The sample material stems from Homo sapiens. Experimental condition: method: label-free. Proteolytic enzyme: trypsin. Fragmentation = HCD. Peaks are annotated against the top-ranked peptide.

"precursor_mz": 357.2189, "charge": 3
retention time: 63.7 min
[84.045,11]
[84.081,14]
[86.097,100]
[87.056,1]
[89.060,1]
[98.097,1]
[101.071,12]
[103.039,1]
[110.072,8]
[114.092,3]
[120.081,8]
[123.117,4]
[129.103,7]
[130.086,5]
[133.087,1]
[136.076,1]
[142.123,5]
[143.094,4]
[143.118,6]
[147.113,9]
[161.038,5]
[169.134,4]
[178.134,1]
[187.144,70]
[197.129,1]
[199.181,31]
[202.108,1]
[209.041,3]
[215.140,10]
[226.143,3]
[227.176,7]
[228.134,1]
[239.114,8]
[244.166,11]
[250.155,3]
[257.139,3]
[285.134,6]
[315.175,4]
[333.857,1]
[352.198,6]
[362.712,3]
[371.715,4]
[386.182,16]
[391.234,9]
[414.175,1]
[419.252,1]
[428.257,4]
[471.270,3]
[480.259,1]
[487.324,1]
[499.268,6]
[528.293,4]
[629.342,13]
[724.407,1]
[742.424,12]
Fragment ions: 147.11 is y1, 244.17 is y2, 391.23 is y3, 528.29 is y4, 629.34 is y5, 315.18 is y5²⁺, 742.42 is y6, 371.72 is y6²⁺, 428.26 is y7²⁺, 215.14 is b2, 129.10 is y1-H2O, 130.09 is y1-NH3, 362.71 is y6-H2O²⁺, 419.25 is y7-H2O²⁺, 197.13 is b2-H2O, 187.14 is a2, 199.18 is internal-LI-CO, 227.18 is internal-LI, 239.11 is internal-TH, 257.14 is internal-HF-CO, 285.13 is internal-HF, 352.20 is internal-LTH, 386.18 is internal-THF, 499.27 is internal-LTHF, 84.08 is K-NH3 immonium, 86.10 is L/I immonium, 110.07 is H immonium, 120.08 is F immonium
Peptide: TLILTHFPK - 0.99
Modified residues: none
Elemental formula: C52H84N12O12
Error: +1.6 ppm
Share of listed intensity explained: 82%
Precursor neutral mass: 1068.635 Da
Order not shown by the fragments: T1-L2